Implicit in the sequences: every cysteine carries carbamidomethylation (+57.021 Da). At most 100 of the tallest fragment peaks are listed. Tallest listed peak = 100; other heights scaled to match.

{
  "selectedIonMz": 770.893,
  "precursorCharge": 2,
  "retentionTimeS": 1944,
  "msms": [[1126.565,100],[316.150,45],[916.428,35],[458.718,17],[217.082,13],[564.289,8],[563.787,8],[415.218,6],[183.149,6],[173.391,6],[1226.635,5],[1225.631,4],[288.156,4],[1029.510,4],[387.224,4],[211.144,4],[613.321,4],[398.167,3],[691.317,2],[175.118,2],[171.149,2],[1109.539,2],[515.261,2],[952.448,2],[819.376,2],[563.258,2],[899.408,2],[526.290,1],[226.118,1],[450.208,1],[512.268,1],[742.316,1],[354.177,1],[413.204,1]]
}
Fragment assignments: 175.118 y1+ +R | 563.258 y4+ +SWD | 691.317 y5+ +Q | 819.376 y6+ +Q | 916.428 y7+ +P | 458.718 y7++ | 1029.510 y8+ +L | 515.261 y8++ | 1126.565 y9+ +P | 563.787 y9++ | 1225.631 y10+ +V | 613.321 y10++ | 217.082 b2+ +TD | 316.150 b3+ +V | 415.218 b4+ +V | 512.268 b5+ +P | 899.408 y7-NH3+ | 450.208 y7-NH3++ | 1109.539 y9-NH3+ | 288.156 a3+ | 387.224 a4+ | 183.149 internal PL-CO | 211.144 internal PL | 226.118 internal PQ | 354.177 internal PQQ | 742.316 internal PQQSWD | 564.289 y9++ iso1 | 1226.635 y10+ iso1
Candidate peptides:
- TDVVPLPQQSWDR | very high
PTMs: none
Formula: C68H105N19O22
Calculated mass: 1539.7682 Da
Matched intensity: 95%
Bonds covered: 9 of 12
From protein: Bacterial extracellular solute-binding protein (FEAC_02050, A0A0D8FX36)
Taxon: Ferrimicrobium acidiphilum
Observed mass: 1539.771 Da
Termini: one end was not made by the enzyme

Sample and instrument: The sample was sourced from Ferrimicrobium acidiphilum DSM 19497. The sample: run type: fraction series; strain: DSM 19497; material: cells; fraction: basic reverse phase fraction 08. The protease here was trypsin. Run on Orbitrap Fusion, fragmented with HCD.